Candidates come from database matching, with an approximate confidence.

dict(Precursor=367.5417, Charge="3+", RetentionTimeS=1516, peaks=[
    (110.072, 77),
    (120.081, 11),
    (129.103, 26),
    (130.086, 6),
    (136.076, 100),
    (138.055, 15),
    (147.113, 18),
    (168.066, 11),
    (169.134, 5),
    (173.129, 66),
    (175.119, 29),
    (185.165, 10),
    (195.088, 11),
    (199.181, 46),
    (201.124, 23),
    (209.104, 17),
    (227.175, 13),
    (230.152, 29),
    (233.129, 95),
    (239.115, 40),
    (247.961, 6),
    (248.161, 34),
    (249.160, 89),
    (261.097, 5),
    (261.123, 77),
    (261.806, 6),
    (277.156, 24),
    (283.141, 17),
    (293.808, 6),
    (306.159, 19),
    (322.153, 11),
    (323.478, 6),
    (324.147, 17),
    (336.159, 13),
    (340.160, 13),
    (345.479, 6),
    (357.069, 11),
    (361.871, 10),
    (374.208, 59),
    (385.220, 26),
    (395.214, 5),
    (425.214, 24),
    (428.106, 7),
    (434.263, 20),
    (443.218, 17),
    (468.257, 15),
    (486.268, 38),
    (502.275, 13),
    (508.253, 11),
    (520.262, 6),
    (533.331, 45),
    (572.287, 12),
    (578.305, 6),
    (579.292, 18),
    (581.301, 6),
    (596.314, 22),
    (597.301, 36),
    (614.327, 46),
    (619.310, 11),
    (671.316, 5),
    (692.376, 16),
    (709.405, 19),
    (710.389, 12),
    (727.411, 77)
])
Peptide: PYIIQTHTK - 99%
Modified residues: none; Elemental formula: C51H81N13O14; Theoretical neutral mass: 1099.6026 Da; Protein: Leucine-rich repeat-containing protein 4 (LRRC4, Q9HBW1); Species: Homo sapiens; Observed mass: 1099.603 Da
Peak annotations:
* 110.072 = imm(H)
* 129.103 = y1-H2O
* 130.086 = y1-NH3
* 136.076 = imm(Y)
* 147.113 = y1
* 199.181 = int II-CO
* 227.175 = int II
* 230.152 = y2-H2O
* 233.129 = a2
* 239.115 = int TH
* 248.161 = y2
* 249.160 = int YI-CO
* 261.123 = b2
* 277.156 = int YI
* 322.153 = int THT-H2O
* 340.160 = int THT
* 374.208 = b3
* 385.220 = y3
* 468.257 = y4-H2O
* 486.268 = y4
* 596.314 = y5-H2O
* 597.301 = y5-NH3
* 614.327 = y5
* 709.405 = y6-H2O
* 710.389 = y6-NH3
* 727.411 = y6

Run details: The sample under study is from Homo sapiens. The experiment used HCD for fragmentation.